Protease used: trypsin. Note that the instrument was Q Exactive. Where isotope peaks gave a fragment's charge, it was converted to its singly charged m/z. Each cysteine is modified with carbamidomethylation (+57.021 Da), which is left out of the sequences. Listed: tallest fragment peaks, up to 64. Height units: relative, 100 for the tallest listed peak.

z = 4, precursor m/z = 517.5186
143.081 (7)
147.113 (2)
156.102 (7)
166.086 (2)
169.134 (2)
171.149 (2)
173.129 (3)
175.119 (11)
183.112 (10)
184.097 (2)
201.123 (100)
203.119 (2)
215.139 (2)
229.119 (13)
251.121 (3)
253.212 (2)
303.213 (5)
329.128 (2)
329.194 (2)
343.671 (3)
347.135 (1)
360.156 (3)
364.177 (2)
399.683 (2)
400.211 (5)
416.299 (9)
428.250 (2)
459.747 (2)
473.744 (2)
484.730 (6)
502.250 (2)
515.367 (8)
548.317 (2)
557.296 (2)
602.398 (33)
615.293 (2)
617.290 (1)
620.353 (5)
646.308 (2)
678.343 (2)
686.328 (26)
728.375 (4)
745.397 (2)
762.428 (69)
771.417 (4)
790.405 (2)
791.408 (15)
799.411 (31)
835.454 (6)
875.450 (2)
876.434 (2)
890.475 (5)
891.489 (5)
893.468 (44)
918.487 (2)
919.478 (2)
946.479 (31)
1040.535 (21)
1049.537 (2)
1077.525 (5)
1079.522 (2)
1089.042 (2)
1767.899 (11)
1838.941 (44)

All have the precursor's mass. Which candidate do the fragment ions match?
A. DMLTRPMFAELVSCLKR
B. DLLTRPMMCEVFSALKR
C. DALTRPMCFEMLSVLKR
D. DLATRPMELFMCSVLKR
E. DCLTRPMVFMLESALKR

D, peptide DLATRPMELFMCSVLKR. The matched b and y ions number 5 for A, 6 for B, 7 for C, 12 for D and 4 for E.

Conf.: very strong, 99%
Interpreted peaks: 175.12: y(1), 201.12: a(2), 229.12: b(2), 303.21: y(2), 329.13: internal CSV-H2O, 329.19: internal ATR, 347.14: internal CSV, 416.30: y(3), 515.37: y(4), 557.30: b(5), 602.40: y(5), 745.40: y(6)-NH3, 762.43: y(6), 875.45: y(7)-H2O, 876.43: y(7)-NH3, 893.47: y(7), 1040.54: y(8), 1767.90: y(14), 1838.94: y(15)